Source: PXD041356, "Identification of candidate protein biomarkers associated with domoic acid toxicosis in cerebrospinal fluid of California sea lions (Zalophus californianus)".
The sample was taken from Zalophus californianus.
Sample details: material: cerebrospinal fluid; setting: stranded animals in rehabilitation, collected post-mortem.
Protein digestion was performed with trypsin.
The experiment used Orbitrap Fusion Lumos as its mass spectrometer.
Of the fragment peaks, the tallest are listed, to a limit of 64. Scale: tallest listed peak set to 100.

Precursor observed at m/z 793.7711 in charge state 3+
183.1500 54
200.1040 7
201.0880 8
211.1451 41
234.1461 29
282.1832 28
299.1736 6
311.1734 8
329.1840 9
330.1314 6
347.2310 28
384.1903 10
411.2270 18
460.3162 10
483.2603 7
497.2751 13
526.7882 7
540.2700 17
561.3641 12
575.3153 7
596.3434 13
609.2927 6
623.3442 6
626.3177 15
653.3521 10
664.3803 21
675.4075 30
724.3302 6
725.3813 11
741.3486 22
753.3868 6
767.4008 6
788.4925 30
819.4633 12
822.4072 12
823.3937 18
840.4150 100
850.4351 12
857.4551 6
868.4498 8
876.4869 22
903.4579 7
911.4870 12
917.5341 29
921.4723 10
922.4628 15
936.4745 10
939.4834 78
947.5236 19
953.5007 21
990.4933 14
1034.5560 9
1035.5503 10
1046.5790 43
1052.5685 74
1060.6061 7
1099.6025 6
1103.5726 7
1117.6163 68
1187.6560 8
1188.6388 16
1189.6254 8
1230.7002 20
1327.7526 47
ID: VPTANLEDVLPLAEEINTILSK - 0.99
Matched intensity: 81%; Backbone bonds with an ion: 16 of 21; Source protein: Vitamin D-binding protein (GC, A0A6J2DNB7); Protein positions: 257-278; Organism: Zalophus californianus
Labelled peaks:
int. LP-28	183.1500
int. AE	201.0880
int. LP	211.1451
y2	234.1461
int. PLA	282.1832
int. ANL	299.1736
int. INT-18	311.1734
int. INT	329.1840
int. AEE	330.1314
y3	347.2310
int. PTAN	384.1903
int. PLAE	411.2270
y4	460.3162
b5	483.2603
int. PTANL	497.2751
int. PLAEE	540.2700
y5	561.3641
b6	596.3434
int. PTANLE	626.3177
int. PLAEEI	653.3521
y12^2	664.3803
y6	675.4075
b7	725.3813
y7	788.4925
y15-17^2	819.4633
b8-18	822.4072
b8-17	823.3937
b8	840.4150
a9	911.4870
y8	917.5341
b9-18	921.4723
b9-17	922.4628
b9	939.4834
b10-18	1034.5560
b10-17	1035.5503
y9	1046.5790
b10	1052.5685
y10-18	1099.6025
y10	1117.6163
y11	1230.7002
y12	1327.7526
Probable second peptide in the scan: AGAAPYVQVFDSLLAGPVAEYLK (3+, m/z 793.76): b3 200.1040, y5 623.3442, b9 857.4551, y8 876.4869, y9 947.5236, y10 1060.6061